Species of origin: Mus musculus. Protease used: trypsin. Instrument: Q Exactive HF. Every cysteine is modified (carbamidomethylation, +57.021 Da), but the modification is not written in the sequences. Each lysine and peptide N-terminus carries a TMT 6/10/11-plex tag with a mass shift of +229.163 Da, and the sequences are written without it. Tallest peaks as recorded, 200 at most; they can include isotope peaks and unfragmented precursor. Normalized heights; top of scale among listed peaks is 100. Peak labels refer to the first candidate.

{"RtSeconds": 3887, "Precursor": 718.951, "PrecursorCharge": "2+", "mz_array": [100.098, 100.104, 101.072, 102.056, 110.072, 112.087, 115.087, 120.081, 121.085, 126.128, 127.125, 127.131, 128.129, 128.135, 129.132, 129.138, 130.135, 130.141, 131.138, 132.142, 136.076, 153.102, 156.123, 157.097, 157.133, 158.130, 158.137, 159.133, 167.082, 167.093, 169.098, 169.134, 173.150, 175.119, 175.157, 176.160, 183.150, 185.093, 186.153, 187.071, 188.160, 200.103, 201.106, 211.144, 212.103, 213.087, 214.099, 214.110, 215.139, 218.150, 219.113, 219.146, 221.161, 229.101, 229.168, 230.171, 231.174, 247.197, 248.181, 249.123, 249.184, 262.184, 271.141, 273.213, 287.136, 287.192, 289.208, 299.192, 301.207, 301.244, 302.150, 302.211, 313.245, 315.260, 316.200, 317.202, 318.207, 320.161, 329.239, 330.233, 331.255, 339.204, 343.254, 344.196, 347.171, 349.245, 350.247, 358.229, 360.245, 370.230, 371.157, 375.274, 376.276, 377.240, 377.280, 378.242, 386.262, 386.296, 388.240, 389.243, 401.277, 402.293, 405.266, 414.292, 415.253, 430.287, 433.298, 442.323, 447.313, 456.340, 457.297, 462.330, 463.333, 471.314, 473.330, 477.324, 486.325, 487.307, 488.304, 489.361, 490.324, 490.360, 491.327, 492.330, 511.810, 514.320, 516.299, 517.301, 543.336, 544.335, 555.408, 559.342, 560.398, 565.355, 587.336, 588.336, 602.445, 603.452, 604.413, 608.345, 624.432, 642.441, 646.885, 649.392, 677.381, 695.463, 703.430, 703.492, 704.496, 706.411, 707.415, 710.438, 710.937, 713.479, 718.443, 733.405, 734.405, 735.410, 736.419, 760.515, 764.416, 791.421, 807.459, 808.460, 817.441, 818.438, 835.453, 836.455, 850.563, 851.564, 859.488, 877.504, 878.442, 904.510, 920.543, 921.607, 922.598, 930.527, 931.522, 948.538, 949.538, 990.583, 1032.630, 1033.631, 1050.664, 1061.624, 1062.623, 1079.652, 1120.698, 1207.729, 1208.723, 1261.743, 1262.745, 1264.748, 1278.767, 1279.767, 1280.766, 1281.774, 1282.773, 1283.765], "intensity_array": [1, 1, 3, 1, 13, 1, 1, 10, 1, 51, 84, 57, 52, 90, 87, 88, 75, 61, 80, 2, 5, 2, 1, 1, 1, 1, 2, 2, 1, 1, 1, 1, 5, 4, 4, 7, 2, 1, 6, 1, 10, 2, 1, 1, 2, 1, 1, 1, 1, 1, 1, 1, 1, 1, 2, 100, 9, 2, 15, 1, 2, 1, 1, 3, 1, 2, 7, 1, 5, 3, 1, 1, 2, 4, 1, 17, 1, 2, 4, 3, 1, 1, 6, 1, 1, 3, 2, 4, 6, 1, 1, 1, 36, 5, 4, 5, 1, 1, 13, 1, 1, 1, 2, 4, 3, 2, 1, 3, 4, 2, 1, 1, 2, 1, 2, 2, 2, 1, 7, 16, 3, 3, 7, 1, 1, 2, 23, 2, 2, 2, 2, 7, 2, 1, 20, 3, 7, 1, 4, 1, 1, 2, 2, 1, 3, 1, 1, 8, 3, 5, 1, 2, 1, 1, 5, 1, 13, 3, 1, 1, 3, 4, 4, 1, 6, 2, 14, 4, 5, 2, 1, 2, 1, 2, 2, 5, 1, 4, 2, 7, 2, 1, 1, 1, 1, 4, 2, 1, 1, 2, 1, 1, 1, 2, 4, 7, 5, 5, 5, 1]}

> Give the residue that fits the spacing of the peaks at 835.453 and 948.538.
Subtraction gives 113.085, which matches the residue mass of leucine or isoleucine (L/I) (113.084).

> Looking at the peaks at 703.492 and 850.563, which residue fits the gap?
The residue mass of phenylalanine (F) is 147.068, which matches the gap of 147.071.

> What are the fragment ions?
376.276 y1, 489.361 y2, 602.445 y3, 703.492 y4, 850.563 y5, 921.607 y6, 1120.698 y8, 317.202 b1, 388.240 b2, 516.299 b3, 587.336 b4, 734.405 b5, 835.453 b6, 948.538 b7, 1061.624 b8, 1032.630 y7-NH3, 370.230 b2-H2O, 817.441 b6-H2O, 930.527 b7-H2O, 289.208 a1, 360.245 a2, 488.304 a3, 559.342 a4, 706.411 a5, 807.459 a6, 920.543 a7, 1033.631 a8, 710.438 precursor-NH3(2+), 271.141 int AQA, 302.150 int AFT-H2O, 320.161 int AFT, 347.171 int QAF, 101.072 immonium Q, 120.081 immonium F, 230.171 intact tag, 126.128 reporter ion, 127.125 reporter ion, 127.131 reporter ion, 128.129 reporter ion, 128.135 reporter ion, 129.132 reporter ion, 129.138 reporter ion, 130.135 reporter ion, 130.141 reporter ion, 131.138 reporter ion, 121.085 immonium F 13C, 132.142 reporter ion 13C, 231.174 intact tag 13C, 318.207 b1 13C, 377.280 y1 13C, 389.243 b2 13C, 490.360 y2 13C, 517.301 b3 13C, 588.336 b4 13C, 603.452 y3 13C, 704.496 y4 13C, 707.415 a5 13C, 710.937 precursor-NH3(2+) 13C, 735.410 b5 13C, 736.419 b5 13C2, 808.460 a6 13C, 818.438 b6-H2O 13C, 836.455 b6 13C, 851.564 y5 13C, 949.538 b7 13C, 1062.623 b8 13C

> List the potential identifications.
SAQAFTLLK
ID confidence: firm, 99%

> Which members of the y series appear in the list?
y1, y2, y3, y4, y5, y6 and y8.